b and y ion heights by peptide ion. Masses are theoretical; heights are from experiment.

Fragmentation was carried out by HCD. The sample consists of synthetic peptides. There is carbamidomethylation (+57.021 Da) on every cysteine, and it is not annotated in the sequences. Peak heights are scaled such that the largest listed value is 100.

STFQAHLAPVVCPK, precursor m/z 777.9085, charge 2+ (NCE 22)
147.113 19 y1+
244.166 74 y2+
404.196 41 y3+
464.214 9 b4+
503.265 9 y4+
510.787 13 y9++
535.251 20 b5+
546.305 12 y10++
610.334 14 y11++
656.329 9 b12++
672.310 44 b6+
683.869 38 y12++
699.386 69 y6+
770.423 100 y7+
785.394 80 b7+
856.431 74 b8+
883.507 57 y8+
1020.566 56 y9+
1052.552 20 b10+
1091.603 19 y10+
1151.621 26 b11+
1311.651 54 b12+

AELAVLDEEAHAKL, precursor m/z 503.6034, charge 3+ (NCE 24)
132.102 1 y1+
201.087 69 b2+
260.197 5 y2+
314.171 23 b3+
331.234 4 y3+
385.208 11 b4+
399.211 3 y7++
456.725 11 y8++
468.293 4 y4+
484.277 4 b5+
513.267 48 y9++
539.330 4 y5+
562.801 55 y10++
598.320 77 y11++
654.862 100 y12++
668.373 4 y6+
719.383 6 y13++
797.415 6 y7+
912.442 18 y8+
1025.526 15 y9+
1124.595 4 y10+

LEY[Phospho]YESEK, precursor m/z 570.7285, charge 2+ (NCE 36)
147.113 50 y1+
243.134 49 b2+
276.155 20 y2+
328.150 3 y5++
363.187 100 y3+
486.164 35 b3+
492.230 39 y4+
649.227 5 b4+
655.293 47 y5+
778.270 2 b5+
898.323 78 y6+
1027.366 52 y7+

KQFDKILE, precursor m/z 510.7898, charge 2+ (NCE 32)
148.060 57 y1+
257.161 15 b2+
261.145 100 y2+
374.229 4 y3+
380.721 25 b6++
404.229 13 b3+
437.263 30 b7++
519.256 49 b4+
617.350 43 y5+
647.351 60 b5+
760.435 74 b6+
764.419 43 y6+
873.519 9 b7+
892.477 21 y7+

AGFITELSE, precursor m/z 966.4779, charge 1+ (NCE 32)
148.060 6 y1+
235.092 21 y2+
276.134 100 b3+
348.177 12 y3+
389.218 33 b4+
490.266 31 b5+
619.309 38 b6+
732.393 11 b7+

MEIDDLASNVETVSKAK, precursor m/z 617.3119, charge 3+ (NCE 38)
147.113 12 y1+
218.150 28 y2+
261.090 100 b2+
346.245 20 y3+
374.174 8 b3+
431.256 1 y8++
433.277 63 y4+
488.277 4 y9++
489.201 7 b4+
531.793 4 y10++
532.345 22 y5+
567.312 5 y11++
604.228 22 b5+
623.854 2 y12++
633.393 50 y6+
717.312 9 b6+
738.881 2 y14++
762.436 62 y7+
788.349 2 b7+
861.504 20 y8+
975.547 14 y9+
1062.579 35 y10+
1133.616 27 y11+
1246.700 3 y12+
1361.727 2 y13+
1476.754 2 y14+

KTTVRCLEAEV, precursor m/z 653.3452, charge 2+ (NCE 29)
118.086 9 y1+
230.150 8 b2+
247.129 8 y2+
318.166 6 y3+
331.198 1 b3+
430.245 4 b7++
447.209 2 y4+
494.766 28 b8++
530.284 44 b9++
589.298 1 y10++
594.806 100 b10++
746.398 2 b6+
859.482 7 b7+
876.424 5 y7+
975.493 4 y8+
988.524 16 b8+
1059.562 16 b9+
1076.541 18 y9+
1177.588 16 y10+
1188.604 6 b10+

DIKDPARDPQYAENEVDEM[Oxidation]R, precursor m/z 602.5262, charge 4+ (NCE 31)
175.119 7 y1+
229.118 5 b2+
283.616 3 y4++
322.154 12 y2+
333.150 5 y5++
357.213 4 b3+
451.197 18 y3+
456.233 6 b8++
457.561 1 b12+++
472.240 20 b4+
504.759 1 b9++
566.224 100 y4+
568.788 41 b10++
569.293 25 b5+
581.604 7 b15+++
650.320 31 b11++
665.292 36 y5+
685.839 25 b12++
750.360 22 b13++
794.335 7 y6+
796.431 2 b7+
807.381 16 b14++
871.903 14 b15++
908.378 6 y7+
911.458 9 b8+
1037.420 2 y8+
1136.569 5 b10+
1299.633 2 b11+

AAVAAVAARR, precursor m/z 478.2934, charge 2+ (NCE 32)
143.081 11 b2+
175.119 100 y1+
242.150 20 b3+
313.187 9 b4+
331.220 5 y2+
357.722 7 y7++
384.224 9 b5+
407.256 11 y8++
442.775 9 y9++
473.294 12 y4+
572.363 11 y5+
643.400 13 y6+
714.437 11 y7+
813.505 8 y8+

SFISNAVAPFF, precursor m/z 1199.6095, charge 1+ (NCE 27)
166.086 5 y1+
235.108 16 b2+
313.155 34 y2+
348.192 20 b3+
410.207 97 y3+
435.224 10 b4+
481.245 87 y4+
549.267 7 b5+
620.304 100 b6+
651.350 4 y6+
719.372 43 b7+
790.409 43 b8+
887.462 4 b9+
1034.531 19 b10+

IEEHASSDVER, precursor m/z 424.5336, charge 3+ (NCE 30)
175.119 29 y1+
243.134 7 b2+
304.162 15 y2+
334.156 6 b6++
403.230 45 y3+
450.712 100 y8++
515.233 21 y9++
518.257 19 y4+
579.755 62 y10++
580.273 32 b5+
605.289 40 y5+
692.321 89 y6+
763.358 99 y7+
900.417 11 y8+